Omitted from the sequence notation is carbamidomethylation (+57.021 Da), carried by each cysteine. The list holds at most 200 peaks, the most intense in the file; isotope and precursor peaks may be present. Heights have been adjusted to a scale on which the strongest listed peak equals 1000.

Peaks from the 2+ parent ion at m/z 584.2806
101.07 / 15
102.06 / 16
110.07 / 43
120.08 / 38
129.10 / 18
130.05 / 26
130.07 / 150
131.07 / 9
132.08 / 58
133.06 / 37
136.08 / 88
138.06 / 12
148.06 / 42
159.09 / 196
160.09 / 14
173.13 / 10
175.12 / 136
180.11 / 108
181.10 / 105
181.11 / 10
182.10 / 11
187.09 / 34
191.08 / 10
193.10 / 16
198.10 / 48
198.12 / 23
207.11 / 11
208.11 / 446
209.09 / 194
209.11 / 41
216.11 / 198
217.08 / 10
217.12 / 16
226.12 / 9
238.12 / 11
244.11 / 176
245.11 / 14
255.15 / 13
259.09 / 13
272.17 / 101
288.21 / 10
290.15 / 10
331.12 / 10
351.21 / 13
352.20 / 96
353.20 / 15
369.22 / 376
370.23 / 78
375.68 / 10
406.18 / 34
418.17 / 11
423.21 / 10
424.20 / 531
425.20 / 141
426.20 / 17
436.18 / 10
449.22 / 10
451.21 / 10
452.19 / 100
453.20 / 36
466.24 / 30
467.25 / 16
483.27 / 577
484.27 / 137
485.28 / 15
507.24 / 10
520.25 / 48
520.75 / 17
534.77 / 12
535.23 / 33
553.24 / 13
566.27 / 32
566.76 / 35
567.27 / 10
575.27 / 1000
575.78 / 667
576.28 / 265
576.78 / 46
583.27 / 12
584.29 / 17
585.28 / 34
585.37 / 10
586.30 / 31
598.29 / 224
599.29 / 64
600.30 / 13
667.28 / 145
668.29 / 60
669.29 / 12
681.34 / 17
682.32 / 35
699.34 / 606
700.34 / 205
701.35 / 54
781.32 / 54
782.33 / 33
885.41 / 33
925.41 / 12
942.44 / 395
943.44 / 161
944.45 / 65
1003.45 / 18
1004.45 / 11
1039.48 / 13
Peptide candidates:
1) QPGWTDNPPR, probability 99%
Modified residues: none
Monoisotopic mass: 1166.5469 Da
Error: -0.2 ppm
Backbone bonds with an ion: 9 of 9
Order not shown by the fragments: none
Explained peaks:
* 175.12 = y1
* 272.17 = y2
* 369.22 = y3
* 483.27 = y4
* 598.29 = y5
* 699.34 = y6
* 885.41 = y7
* 942.44 = y8
* 520.25 = y9++
* 226.12 = b2
* 351.21 = y3-H2O
* 352.20 = y3-NH3
* 466.24 = y4-NH3
* 681.34 = y6-H2O
* 682.32 = y6-NH3
* 925.41 = y8-NH3
* 208.11 = b2-H2O
* 209.09 = b2-NH3
* 451.21 = b4-H2O
* 452.19 = b4-NH3
* 553.24 = b5-NH3
* 667.28 = b6-H2O
* 781.32 = b7-H2O
* 101.07 = a1
* 198.12 = a2
* 255.15 = a3
* 575.27 = parent-H2O++
* 216.11 = int GW-CO
* 217.08 = int TD
* 244.11 = int GW
* 331.12 = int TDN
* 159.09 = imm W
* 160.09 = imm W isotope
* 209.11 = b2-H2O isotope
* 217.12 = int GW-CO isotope
* 245.11 = int GW isotope
* 353.20 = y3-NH3 isotope
* 370.23 = y3 isotope
* 453.20 = b4-NH3 isotope
* 467.25 = y4-NH3 isotope
* 484.27 = y4 isotope
* 485.28 = y4 2nd isotope
* 520.75 = y9++ isotope
* 575.78 = parent-H2O++ isotope
* 576.28 = parent-H2O++ 2nd isotope
* 576.78 = parent-H2O++ 3rd isotope
* 599.29 = y5 isotope
* 600.30 = y5 2nd isotope
* 668.29 = b6-H2O isotope
* 669.29 = b6-H2O 2nd isotope
* 700.34 = y6 isotope
* 701.35 = y6 2nd isotope
* 782.33 = b7-H2O isotope
* 943.44 = y8 isotope
* 944.45 = y8 2nd isotope

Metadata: Digestion of the proteins employed trypsin. Spectra were acquired by HCD fragmentation; the instrument was Q Exactive HF.